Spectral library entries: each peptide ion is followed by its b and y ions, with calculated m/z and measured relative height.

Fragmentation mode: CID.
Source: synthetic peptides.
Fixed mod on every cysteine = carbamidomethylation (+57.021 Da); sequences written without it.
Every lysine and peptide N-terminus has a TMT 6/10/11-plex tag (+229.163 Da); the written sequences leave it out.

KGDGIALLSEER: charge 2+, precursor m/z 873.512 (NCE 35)
304.162 <9> "y2" | 409.224 <2> "y7²⁺" | 465.766 <2> "y8²⁺"
500.813 <9> "b6²⁺" | 520.236 <4> "y4" | 557.355 <11> "b7²⁺"
587.428 <13> "b1" | 613.897 <11> "b8²⁺" | 633.320 <4> "y5"
644.450 <3> "b2" | 657.413 <3> "b9²⁺" | 721.935 <5> "b10²⁺"
746.404 <4> "y6" | 759.477 <97> "b3" | 786.456 <14> "b11²⁺"
816.498 <3> "b4" | 817.441 <7> "y7" | 929.582 <6> "b5"
930.525 <3> "y8" | 987.547 <100> "y9" | 1000.619 <8> "b6"
1102.574 <2> "y10" | 1113.703 <8> "b7" | 1159.595 <16> "y11"
1226.787 <8> "b8" | 1313.819 <2> "b9" | 1442.862 <13> "b10"
1571.905 <12> "b11"

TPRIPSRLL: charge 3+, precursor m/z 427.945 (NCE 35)
293.190 <100> "y5²⁺" | 349.732 <13> "y6²⁺" | 441.274 <13> "b6²⁺"
476.309 <13> "y8²⁺" | 488.319 <16> "y4" | 519.325 <3> "b7²⁺"
575.867 <6> "b8²⁺" | 585.372 <84> "y5" | 698.456 <19> "y6"

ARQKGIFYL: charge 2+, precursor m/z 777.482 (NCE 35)
295.165 <1> "y2" | 301.207 <2> "b1" | 457.308 <8> "b2"
471.816 <8> "b4²⁺" | 500.327 <9> "b5²⁺" | 549.331 <10> "y7²⁺"
556.869 <26> "b6²⁺" | 585.367 <2> "b3" | 627.382 <2> "y8²⁺"
630.403 <100> "b7²⁺" | 711.935 <96> "b8²⁺" | 942.625 <2> "b4"
969.597 <4> "y6" | 999.646 <1> "b5" | 1097.656 <5> "y7"
1112.730 <5> "b6" | 1253.757 <2> "y8" | 1259.799 <3> "b7"

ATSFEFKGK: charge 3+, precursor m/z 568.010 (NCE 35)
301.207 <16> "b1" | 376.276 <7> "y1" | 395.781 <13> "y3²⁺"
402.255 <11> "b2" | 433.297 <29> "y2" | 469.315 <100> "y4²⁺"
489.287 <9> "b3" | 533.837 <19> "y5²⁺" | 607.371 <24> "y6²⁺"
635.366 <40> "b7²⁺" | 636.355 <11> "b4" | 650.887 <31> "y7²⁺"
663.877 <10> "b8²⁺" | 701.411 <78> "y8²⁺" | 765.398 <73> "b5"
790.555 <2> "y3" | 912.466 <5> "b6" | 937.624 <2> "y4"
1066.666 <1> "y5"

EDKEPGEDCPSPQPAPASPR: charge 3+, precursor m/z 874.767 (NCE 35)
359.204 <3> "y3" | 416.252 <2> "b3²⁺" | 460.751 <3> "y9²⁺"
474.240 <14> "b2" | 480.774 <16> "b4²⁺" | 527.294 <11> "y5"
529.300 <1> "b5²⁺" | 552.793 <1> "y11²⁺" | 557.811 <2> "b6²⁺"
598.331 <1> "y6" | 622.332 <9> "b7²⁺" | 632.809 <1> "y12²⁺"
679.846 <100> "b8²⁺" | 695.383 <27> "y7" | 759.861 <24> "b9²⁺"
808.387 <4> "b10²⁺" | 823.442 <2> "y8" | 831.498 <4> "b3"
851.903 <21> "b11²⁺" | 900.430 <1> "b12²⁺" | 920.495 <18> "y9"
960.540 <7> "b4" | 964.459 <23> "b13²⁺" | 1007.527 <5> "y10"
1048.504 <11> "b15²⁺" | 1075.031 <17> "y18²⁺" | 1104.580 <17> "y11"
1132.549 <6> "b17²⁺" | 1176.065 <2> "b18²⁺" | 1224.591 <3> "b19²⁺"
1243.657 <2> "b7" | 1264.610 <26> "y12" | 1358.684 <4> "b8"
1379.637 <3> "y13" | 1518.715 <2> "b9" | 1662.754 <6> "y16"
1702.799 <2> "b11"

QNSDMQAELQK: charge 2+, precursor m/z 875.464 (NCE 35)
358.229 <1> "b1" | 376.276 <42> "y1" | 409.253 <1> "y5²⁺"
472.272 <12> "b2" | 473.282 <18> "y6²⁺" | 504.334 <21> "y2"
559.304 <7> "b3" | 596.316 <1> "y8²⁺" | 617.418 <47> "y3"
674.331 <12> "b4" | 696.853 <3> "y10²⁺" | 746.461 <24> "y4"
805.371 <1> "b5" | 817.498 <37> "y5" | 933.430 <3> "b6"
945.557 <14> "y6" | 1004.467 <4> "b7" | 1076.597 <100> "y7"
1133.509 <5> "b8" | 1191.624 <14> "y8" | 1246.594 <3> "b9"
1278.656 <16> "y9" | 1374.652 <3> "b10" | 1392.699 <25> "y10"

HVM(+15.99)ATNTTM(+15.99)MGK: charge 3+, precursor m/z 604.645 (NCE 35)
282.672 <1> "y3²⁺" | 307.170 <1> "b3²⁺" | 342.689 <1> "b4²⁺"
356.190 <18> "y4²⁺" | 367.229 <1> "b1" | 376.276 <19> "y1"
393.212 <3> "b5²⁺" | 406.714 <11> "y5²⁺" | 433.297 <100> "y2"
450.234 <11> "b6²⁺" | 457.238 <5> "y6²⁺" | 466.298 <7> "b2"
500.758 <18> "b7²⁺" | 514.259 <8> "y7²⁺" | 551.282 <12> "b8²⁺"
564.338 <53> "y3" | 613.333 <3> "b3" | 624.799 <49> "b9²⁺"
673.819 <4> "y10²⁺" | 684.370 <4> "b4" | 690.320 <62> "b10²⁺"
711.373 <36> "y4" | 718.830 <15> "b11²⁺" | 723.354 <3> "y11²⁺"
785.418 <8> "b5" | 812.421 <9> "y5" | 899.461 <8> "b6"
913.468 <3> "y6" | 1000.508 <7> "b7" | 1027.511 <1> "y7"
1101.556 <5> "b8"

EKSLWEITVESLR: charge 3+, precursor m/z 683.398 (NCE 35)
288.203 <1> "y2" | 359.213 <9> "b1" | 375.235 <16> "y3"
402.255 <16> "b3²⁺" | 458.797 <31> "b4²⁺" | 473.764 <5> "y8²⁺"
504.278 <8> "y4" | 551.837 <25> "b5²⁺" | 603.346 <12> "y5"
616.358 <55> "b6²⁺" | 623.346 <2> "y10²⁺" | 666.862 <4> "y11²⁺"
672.900 <25> "b7²⁺" | 704.394 <20> "y6" | 716.471 <2> "b2"
723.424 <16> "b8²⁺" | 772.958 <11> "b9²⁺" | 803.503 <2> "b3"
817.478 <21> "y7" | 837.479 <36> "b10²⁺" | 845.490 <12> "y12²⁺"
880.995 <12> "b11²⁺" | 916.587 <5> "b4" | 937.537 <11> "b12²⁺"
946.520 <100> "y8" | 1102.666 <1> "b5" | 1132.600 <14> "y9"
1245.684 <2> "y10" | 1332.716 <2> "y11" | 1344.793 <1> "b7"

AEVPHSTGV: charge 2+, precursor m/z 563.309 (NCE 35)
175.108 <2> "y2" | 276.155 <2> "y3" | 301.207 <2> "b1"
363.187 <7> "y4" | 382.219 <94> "b5²⁺" | 425.735 <100> "b6²⁺"
430.250 <18> "b2" | 476.258 <38> "b7²⁺" | 500.246 <6> "y5"
504.769 <55> "b8²⁺" | 529.318 <72> "b3" | 597.299 <30> "y6"
626.371 <13> "b4" | 696.367 <6> "y7" | 763.430 <51> "b5"
850.462 <7> "b6"

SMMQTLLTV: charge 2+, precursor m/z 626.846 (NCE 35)
219.134 <35> "y2" | 332.218 <15> "y3" | 546.350 <15> "y5"
707.342 <5> "b4" | 808.389 <10> "b5" | 921.474 <55> "b6"
1034.558 <100> "b7"

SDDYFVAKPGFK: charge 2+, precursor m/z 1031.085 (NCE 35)
376.276 <6> "y1" | 432.229 <11> "b2" | 523.344 <6> "y2"
547.256 <37> "b3" | 553.360 <3> "y6²⁺" | 580.366 <4> "y3"
602.895 <3> "y7²⁺" | 676.429 <6> "y8²⁺" | 677.418 <100> "y4"
692.879 <9> "b8²⁺" | 710.319 <10> "b4" | 757.960 <29> "y9²⁺"
769.916 <2> "b10²⁺" | 815.474 <13> "y10²⁺" | 843.451 <5> "b11²⁺"
857.388 <25> "b5" | 872.987 <3> "y11²⁺" | 956.456 <29> "b6"
1034.676 <5> "y5" | 1105.713 <26> "y6" | 1204.782 <12> "y7"
1351.850 <7> "y8" | 1384.751 <53> "b8" | 1514.914 <20> "y9"
1538.826 <1> "b10" | 1629.940 <6> "y10" | 1685.894 <3> "b11"

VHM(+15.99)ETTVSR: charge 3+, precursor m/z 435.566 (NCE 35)
175.119 <4> "y1" | 231.637 <1> "y4²⁺" | 233.652 <27> "b2²⁺"
262.151 <11> "y2" | 307.170 <52> "b3²⁺" | 329.239 <17> "b1"
361.219 <18> "y3" | 371.691 <68> "b4²⁺" | 420.200 <45> "y7²⁺"
422.215 <32> "b5²⁺" | 462.267 <48> "y4" | 466.298 <100> "b2"
472.739 <3> "b6²⁺" | 488.729 <3> "y8²⁺" | 522.273 <1> "b7²⁺"
563.315 <71> "y5" | 565.789 <6> "b8²⁺" | 613.333 <2> "b3"
692.357 <34> "y6" | 839.393 <3> "y7"